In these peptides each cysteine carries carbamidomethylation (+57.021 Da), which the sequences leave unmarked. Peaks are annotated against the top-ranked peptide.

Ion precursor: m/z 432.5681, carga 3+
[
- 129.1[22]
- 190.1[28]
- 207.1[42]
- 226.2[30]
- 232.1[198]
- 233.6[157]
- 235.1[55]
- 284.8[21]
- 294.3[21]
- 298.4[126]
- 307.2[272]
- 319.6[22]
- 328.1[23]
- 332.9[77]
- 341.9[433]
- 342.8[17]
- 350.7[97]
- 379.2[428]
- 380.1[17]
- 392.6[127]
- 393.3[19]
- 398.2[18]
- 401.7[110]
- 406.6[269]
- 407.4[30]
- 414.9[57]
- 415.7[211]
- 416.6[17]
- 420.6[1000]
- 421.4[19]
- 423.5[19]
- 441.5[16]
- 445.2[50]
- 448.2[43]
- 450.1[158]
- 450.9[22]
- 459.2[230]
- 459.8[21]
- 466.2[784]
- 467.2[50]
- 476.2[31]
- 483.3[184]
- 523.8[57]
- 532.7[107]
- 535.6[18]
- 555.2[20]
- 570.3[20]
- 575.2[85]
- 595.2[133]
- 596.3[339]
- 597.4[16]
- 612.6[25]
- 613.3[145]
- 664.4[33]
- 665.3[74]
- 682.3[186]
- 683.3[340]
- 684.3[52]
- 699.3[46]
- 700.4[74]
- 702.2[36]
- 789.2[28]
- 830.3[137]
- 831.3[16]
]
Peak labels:
m/z 190.1: y3++
m/z 226.2: b2+
m/z 232.1: y2+
m/z 233.6: y4++
m/z 307.2: y5++
m/z 341.9: b6++ or y6-H2O++
m/z 350.7: y6++
m/z 379.2: y3+
m/z 380.1: y3+ isotope
m/z 415.7: b7++
m/z 448.2: y4-H2O+
m/z 450.1: b8-H2O++
m/z 459.2: b8++
m/z 466.2: y4+
m/z 467.2: y4+ isotope
m/z 483.3: b4+
m/z 523.8: b9-H2O++
m/z 532.7: b9++
m/z 575.2: y10-H2O++
m/z 595.2: y5-H2O+
m/z 596.3: b5+
m/z 597.4: b5+ isotope
m/z 613.3: y5+
m/z 665.3: b6-H2O+
m/z 682.3: y6-H2O+
m/z 683.3: b6+
m/z 684.3: b6+ isotope
m/z 700.4: y6+
m/z 830.3: b7+
m/z 831.3: b7+ isotope
Peptide: KPWALSFSFGR, confident
PTMs: none
Chemical formula: C63H90N16O14
Calculated monoisotopic mass: 1294.6822 Da
Precursor error: +0.2 ppm
Matched intensity: 67%
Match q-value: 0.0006
Protein: Fructose-bisphosphate aldolase 3, cytoplasmic (FBA3, Q5N725)
Location: 288-298
Measured neutral mass: 1294.682 Da

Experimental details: Biological source: Oryza sativa. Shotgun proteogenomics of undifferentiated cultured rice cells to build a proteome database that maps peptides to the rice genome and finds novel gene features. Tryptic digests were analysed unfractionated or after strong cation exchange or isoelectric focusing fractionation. The sample: material: undifferentiated cultured cells; extract: tryptic digest. The digestion used trypsin. Instrument | LTQ Orbitrap. Fragments were measured at unit resolution, so match them within 0.5 m/z.